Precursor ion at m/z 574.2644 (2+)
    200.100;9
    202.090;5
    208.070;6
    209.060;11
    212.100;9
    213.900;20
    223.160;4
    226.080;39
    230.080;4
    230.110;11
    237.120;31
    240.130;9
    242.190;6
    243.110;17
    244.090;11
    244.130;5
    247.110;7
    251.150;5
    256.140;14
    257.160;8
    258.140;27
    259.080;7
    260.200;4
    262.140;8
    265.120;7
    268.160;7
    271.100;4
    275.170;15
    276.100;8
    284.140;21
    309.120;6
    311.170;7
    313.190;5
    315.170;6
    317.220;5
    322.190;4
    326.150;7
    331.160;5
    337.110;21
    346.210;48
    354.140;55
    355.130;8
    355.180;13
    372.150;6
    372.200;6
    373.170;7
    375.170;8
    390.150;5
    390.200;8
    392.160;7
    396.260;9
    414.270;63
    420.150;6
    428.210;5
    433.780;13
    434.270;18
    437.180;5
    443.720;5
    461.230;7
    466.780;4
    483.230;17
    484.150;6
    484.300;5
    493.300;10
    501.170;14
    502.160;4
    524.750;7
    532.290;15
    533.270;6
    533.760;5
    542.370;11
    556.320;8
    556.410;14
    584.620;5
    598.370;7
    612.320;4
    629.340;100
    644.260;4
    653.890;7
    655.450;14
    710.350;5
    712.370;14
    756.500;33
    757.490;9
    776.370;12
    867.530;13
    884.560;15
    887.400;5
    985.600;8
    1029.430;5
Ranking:
  ENQM[Oxidation]PWAQK 0.99
Modified residues: oxidation on M4; Formula: C49H74N14O16S; Calculated mass: 1146.5128 Da; Intensity explained: 37%; Source protein: Maleylacetoacetate isomerase (Gstz1, P57113); Residues: 125-133; Organism: Rattus norvegicus; Neutral mass: 1146.514 Da; Residues whose order the peaks leave open: E1-N2, Q8-K9
Annotated peaks: 275.170 (y2) | 346.210 (y3) | 532.290 (y4) | 629.340 (y5) | 315.170 (y5++) | 776.370 (y6) | 244.090 (b2) | 372.150 (b3) | 257.160 (y2-H2O) | 258.140 (y2-NH3) | 612.320 (y5-NH3) | 712.370 (y6-CH4SO) | 887.400 (y7-NH3) | 226.080 (b2-H2O) | 354.140 (b3-H2O) | 355.130 (b3-NH3) | 501.170 (b4-H2O) | 502.160 (b4-NH3) | 483.230 (int. PWAQ)

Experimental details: Sample species: Rattus norvegicus. Protein cleavage by trypsin. What were the spectra measured on? Q Exactive HF-X.